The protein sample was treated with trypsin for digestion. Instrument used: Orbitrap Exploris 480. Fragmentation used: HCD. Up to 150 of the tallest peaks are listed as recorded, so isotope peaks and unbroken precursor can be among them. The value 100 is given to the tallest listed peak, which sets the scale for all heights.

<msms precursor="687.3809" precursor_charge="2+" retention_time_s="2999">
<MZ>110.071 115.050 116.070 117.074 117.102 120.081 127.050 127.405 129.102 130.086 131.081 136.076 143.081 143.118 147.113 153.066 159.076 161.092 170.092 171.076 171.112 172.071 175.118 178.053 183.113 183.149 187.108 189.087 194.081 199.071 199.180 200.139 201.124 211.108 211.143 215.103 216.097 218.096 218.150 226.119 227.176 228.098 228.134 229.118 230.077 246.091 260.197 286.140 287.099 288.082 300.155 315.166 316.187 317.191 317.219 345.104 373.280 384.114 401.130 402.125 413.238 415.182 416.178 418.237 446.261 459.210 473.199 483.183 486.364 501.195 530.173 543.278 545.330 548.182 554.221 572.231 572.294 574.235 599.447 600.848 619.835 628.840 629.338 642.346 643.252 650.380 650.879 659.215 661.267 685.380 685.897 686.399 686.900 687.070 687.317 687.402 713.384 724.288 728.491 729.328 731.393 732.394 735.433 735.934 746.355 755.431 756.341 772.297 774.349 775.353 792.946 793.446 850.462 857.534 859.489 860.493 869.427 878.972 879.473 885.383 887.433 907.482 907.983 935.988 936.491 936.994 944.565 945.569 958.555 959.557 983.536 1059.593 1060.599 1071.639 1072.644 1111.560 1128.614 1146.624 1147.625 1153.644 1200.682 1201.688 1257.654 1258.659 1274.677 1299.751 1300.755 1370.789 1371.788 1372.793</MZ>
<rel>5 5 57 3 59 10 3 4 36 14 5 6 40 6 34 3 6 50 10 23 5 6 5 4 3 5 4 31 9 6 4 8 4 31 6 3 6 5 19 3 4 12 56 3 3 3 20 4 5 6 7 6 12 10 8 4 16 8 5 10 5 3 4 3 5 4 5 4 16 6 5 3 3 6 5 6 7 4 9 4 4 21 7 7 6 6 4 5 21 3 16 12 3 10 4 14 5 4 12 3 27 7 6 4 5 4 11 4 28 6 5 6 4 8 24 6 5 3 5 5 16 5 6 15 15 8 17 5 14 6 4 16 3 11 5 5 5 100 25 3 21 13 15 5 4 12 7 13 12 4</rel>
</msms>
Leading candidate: VQSDSEELLIIK
Match probability: 99%
Elemental formula: C60H104N14O22
Error: +1.7 ppm
Intensity explained: 31%
Cleavages seen: 11 of 11
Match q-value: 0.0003
Matched peaks:
mz,ion
147.113,y1 +K
260.197,y2 +I
373.280,y3 +I
486.364,y4 +L
599.447,y5 +L
728.491,y6 +E
857.534,y7 +E
944.565,y8 +S
1059.593,y9 +D
1146.624,y10 +S
1274.677,y11 +Q
228.134,b2 +VQ
315.166,b3 +S
129.102,y1-H2O
130.086,y1-NH3
1128.614,y10-H2O
1257.654,y11-NH3
628.840,y11-H2O++
211.108,b2-NH3
200.139,a2
459.210,int SEEL
629.338,y11-H2O++ M+1
945.569,y8 M+1
1060.599,y9 M+1
1147.625,y10 M+1
1258.659,y11-NH3 M+1